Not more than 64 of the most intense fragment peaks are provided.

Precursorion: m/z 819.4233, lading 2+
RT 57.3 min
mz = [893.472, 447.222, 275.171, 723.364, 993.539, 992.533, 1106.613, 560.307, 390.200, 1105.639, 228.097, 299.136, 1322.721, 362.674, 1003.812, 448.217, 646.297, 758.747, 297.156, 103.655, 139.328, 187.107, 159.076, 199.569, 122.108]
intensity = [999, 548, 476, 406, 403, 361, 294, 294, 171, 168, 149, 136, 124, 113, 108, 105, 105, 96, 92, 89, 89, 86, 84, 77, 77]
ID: GTSASELVGLYLGN[+0.9840]GAK
Assignment confidence: 99%
Molecular formula: C71H116N18O26
Calculated mass: 1636.8308 Da
Measured neutral mass: 1636.832 Da
Order not shown by the fragments: G1-T2, S3-E6, G9-L10, G15-K17
Interpreted peaks:
b2: 159.076
b3-H2O: 228.097
y3: 275.171
b4-H2O: 299.136
y4: 390.200
y5: 447.222
y6: 560.307
b7: 646.297
y7: 723.364
y9: 893.472
y10: 992.533
y10 isotope: 993.539
y11: 1105.639

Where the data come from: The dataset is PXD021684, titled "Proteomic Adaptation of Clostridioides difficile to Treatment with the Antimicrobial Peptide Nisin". The analysed material came from Clostridioides difficile 630. Experimental condition: strain: 630Δerm; genotype: wild type; material: cells; medium: brain heart infusion; treatment: none (control, before nisin); time: 0 min; extract: membrane fraction; method: Q Exactive, top10 DDA. Digestion enzyme: trypsin. MS2 fragmentation method: HCD.